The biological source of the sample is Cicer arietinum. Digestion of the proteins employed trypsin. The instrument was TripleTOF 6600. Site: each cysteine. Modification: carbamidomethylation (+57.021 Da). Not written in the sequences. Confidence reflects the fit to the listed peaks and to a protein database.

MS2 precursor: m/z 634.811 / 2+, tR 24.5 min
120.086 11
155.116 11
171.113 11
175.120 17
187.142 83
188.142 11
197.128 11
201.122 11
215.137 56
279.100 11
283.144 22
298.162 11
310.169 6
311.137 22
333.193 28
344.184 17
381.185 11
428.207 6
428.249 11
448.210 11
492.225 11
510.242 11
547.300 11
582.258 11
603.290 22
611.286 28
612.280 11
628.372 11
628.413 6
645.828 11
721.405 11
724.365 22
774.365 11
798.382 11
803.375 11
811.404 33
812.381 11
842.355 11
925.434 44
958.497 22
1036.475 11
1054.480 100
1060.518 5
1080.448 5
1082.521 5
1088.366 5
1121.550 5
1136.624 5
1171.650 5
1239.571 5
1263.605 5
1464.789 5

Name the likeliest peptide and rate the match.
{"TLENSIYDASR": "almost certain"}

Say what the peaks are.
y1 175.120
a2 187.142
b2-H2O 197.128
b2 215.137
internal YD 279.100
y3 333.193
b3 344.184
y4 448.210
y5 611.286
y6 724.365
y7 811.404
y8 925.434
y9-H2O 1036.475
y9 1054.480

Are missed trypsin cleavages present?
No missed sites.

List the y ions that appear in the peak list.
y1, y3, y4, y5, y6, y7, y8 and y9.

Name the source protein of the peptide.
Topless-related protein 1-like (LOC101500368, A0A1S2YMB5), residues 677 to 687.